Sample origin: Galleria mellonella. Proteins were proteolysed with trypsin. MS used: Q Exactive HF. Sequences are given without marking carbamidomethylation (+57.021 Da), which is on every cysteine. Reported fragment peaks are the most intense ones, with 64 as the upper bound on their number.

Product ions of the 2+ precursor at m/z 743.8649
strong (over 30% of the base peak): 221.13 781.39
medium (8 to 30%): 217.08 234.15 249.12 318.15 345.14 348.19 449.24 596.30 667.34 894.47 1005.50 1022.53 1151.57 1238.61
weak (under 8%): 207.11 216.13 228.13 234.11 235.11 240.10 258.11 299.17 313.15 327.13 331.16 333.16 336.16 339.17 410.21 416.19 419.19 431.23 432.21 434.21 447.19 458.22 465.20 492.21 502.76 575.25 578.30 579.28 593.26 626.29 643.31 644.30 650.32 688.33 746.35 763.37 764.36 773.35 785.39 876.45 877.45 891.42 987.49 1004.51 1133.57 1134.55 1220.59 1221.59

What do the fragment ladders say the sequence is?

The 2+ precursor at m/z 743.8649 corresponds to a neutral mass of 1485.715 Da.

From a start of water plus a proton (19.018), the y ions read from the C-terminal end:
y2 234.15: +215.13 = a mass that would fit K + S
y3 348.19: +114.04 = N
y4 449.24: +101.05 = T
y5 596.30: +147.06 = F
y6 667.34: +71.04 = A
y7 781.39: +114.05 = N
y8 894.47: +113.08 = L/I
y9 1022.53: +128.06 = Q
y10 1151.57: +129.04 = E
y11 1238.61: +87.04 = S
Gap between the last y ion and the whole peptide (MH+): 248.11 = a mass that would fit F + T

b ions read from the N-terminal end; the starting point is a proton (1.007):
b2 249.12: +248.11 = a mass that would fit F + T
b3 336.16: +87.04 = S
b4 465.20: +129.04 = E
b5 593.26: +128.06 = Q
b? 891.42: +298.16 = unidentified residues

These steps get as far as [gap 248.11]SEQLNAFTN[gap 215.13], leaving the gaps open. I and L are not distinguished.

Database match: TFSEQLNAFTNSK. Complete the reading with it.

TF weighs 248.116, for the gap of 248.11.
SK weighs 215.127, for the gap of 215.13.
Peptide mass: 1485.710 Da (calculated).

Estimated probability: 99%
Assignments: 207.11 int. FS-CO, 216.13 y2-H2O, 217.08 int. SE, 221.13 a2, 228.13 int. LN, 234.15 y2, 235.11 int. FS, 240.10 int. EQ-H2O, 249.12 b2, 258.11 int. EQ, 299.17 int. LNA, 318.15 b3-H2O, 327.13 int. SEQ-H2O, 331.16 y3-NH3, 333.16 int. NAF, 336.16 b3, 345.14 int. SEQ, 348.19 y3, 431.23 y4-H2O, 432.21 y4-NH3, 434.21 int. NAFT, 447.19 b4-H2O, 449.24 y4, 458.22 int. SEQL, 465.20 b4, 492.21 int. FSEQ, 502.76 y9-H2O 2+, 575.25 b5-H2O, 578.30 y5-H2O, 579.28 y5-NH3, 593.26 b5, 596.30 y5, 650.32 y6-NH3, 667.34 y6, 688.33 b6-H2O, 763.37 y7-H2O, 764.36 y7-NH3, 781.39 y7, 876.45 y8-H2O, 877.45 y8-NH3, 891.42 b8, 894.47 y8, 1004.51 y9-H2O, 1005.50 y9-NH3, 1022.53 y9, 1133.57 y10-H2O, 1134.55 y10-NH3, 1151.57 y10, 1220.59 y11-H2O, 1221.59 y11-NH3, 1238.61 y11